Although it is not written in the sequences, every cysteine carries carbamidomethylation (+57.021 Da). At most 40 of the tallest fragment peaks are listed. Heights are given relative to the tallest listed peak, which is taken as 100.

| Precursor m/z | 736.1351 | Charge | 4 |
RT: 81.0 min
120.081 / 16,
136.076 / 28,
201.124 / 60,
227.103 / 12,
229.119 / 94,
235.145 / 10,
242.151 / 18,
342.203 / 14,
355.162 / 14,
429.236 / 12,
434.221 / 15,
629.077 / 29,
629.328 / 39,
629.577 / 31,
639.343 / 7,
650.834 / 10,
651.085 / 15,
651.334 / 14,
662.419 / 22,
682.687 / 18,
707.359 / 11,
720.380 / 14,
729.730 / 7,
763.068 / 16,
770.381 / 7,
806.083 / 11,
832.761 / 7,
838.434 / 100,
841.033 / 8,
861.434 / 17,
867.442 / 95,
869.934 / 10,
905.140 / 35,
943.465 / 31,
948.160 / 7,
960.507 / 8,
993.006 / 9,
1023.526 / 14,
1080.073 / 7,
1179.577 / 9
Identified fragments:
838.434: y23^3
867.442: y24^3
229.119: b2
201.124: a2
905.140: y25^3
242.151: internal-QL
682.687: y19^3
763.068: y21^3
651.085: y24^4 13C
342.203: b3
1023.526: y19^2
355.162: internal-PEQ
720.380: y20^3
651.334: y24^4 13C2
429.236: b4
227.103: internal-PE
806.083: y22^3
650.834: y24^4
948.160: y26^3
1080.073: y20^2
Candidate peptides:
- VEISPEQLSAASTEAERLAELTGRPMR (confidence 90%)
Molecular formula: C123H209N37O44S
Precursor error: +4.7 ppm
Intensity explained: 64%
Bond coverage: 8 of 26
Source protein: Lys-63-specific deubiquitinase BRCC36 (BRCC3, P46736)
Residues: 90-116
Neutral mass: 2940.511 Da

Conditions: Sample: Homo sapiens. Conditions of this sample: extract: whole proteome; method: triplex SILAC (light/medium/heavy), basic reversed-phase fractionation, Q Exactive; silac mix: light DMSO, medium lenalidomide 1 uM, heavy lenalidomide 10 uM; fraction: 13. Digest: trypsin. Fragmentation by HCD.